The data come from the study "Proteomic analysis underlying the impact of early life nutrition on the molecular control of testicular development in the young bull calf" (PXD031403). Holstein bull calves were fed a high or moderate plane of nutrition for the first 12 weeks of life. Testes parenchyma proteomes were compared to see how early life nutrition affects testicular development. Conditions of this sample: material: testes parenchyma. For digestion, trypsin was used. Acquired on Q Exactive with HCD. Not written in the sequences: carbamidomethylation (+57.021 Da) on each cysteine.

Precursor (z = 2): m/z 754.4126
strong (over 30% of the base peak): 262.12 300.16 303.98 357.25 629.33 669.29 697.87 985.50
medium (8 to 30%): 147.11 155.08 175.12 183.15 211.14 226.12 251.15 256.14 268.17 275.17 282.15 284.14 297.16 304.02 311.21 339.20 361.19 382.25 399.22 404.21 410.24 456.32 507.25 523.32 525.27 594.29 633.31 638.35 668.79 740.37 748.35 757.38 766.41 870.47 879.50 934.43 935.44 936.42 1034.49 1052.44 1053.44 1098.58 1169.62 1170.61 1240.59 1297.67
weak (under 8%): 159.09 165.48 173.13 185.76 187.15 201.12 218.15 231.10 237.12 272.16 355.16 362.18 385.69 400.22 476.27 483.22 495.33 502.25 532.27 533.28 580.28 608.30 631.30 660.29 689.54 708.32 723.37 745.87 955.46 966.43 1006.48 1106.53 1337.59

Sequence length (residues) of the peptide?
Its length is 15 residues.

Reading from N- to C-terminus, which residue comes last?
Lysine, written K.

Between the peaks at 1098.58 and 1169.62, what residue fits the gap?
Delta = 71.04; match: alanine (A) (residue mass 71.04).

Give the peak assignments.
y1 at 147.11; a2 at 183.15; y2-NH3 at 201.12; b2 at 211.14; y2 at 218.15; internal PGA at 226.12; b3 at 268.17; y3 at 275.17; internal PGAA at 297.16; internal ALD at 300.16; a4 at 311.21; b4 at 339.20; internal PQE at 355.16; a5 at 382.25; y4 at 404.21; b5 at 410.24; internal QPQE at 483.22; b6 at 523.32; internal PGAALD at 525.27; y5 at 532.27; y6 at 629.33; b7 at 638.35; y14(2+) at 697.87; y7 at 757.38; y8 at 870.47; b9 at 879.50; y9 at 985.50; y10 at 1098.58; y11 at 1169.62; y13 at 1297.67

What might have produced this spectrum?
LPGAALDIQPQEGAK (confidence 99%)

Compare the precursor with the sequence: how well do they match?
A theoretical m/z of 754.4094 puts the error at +4.3 ppm.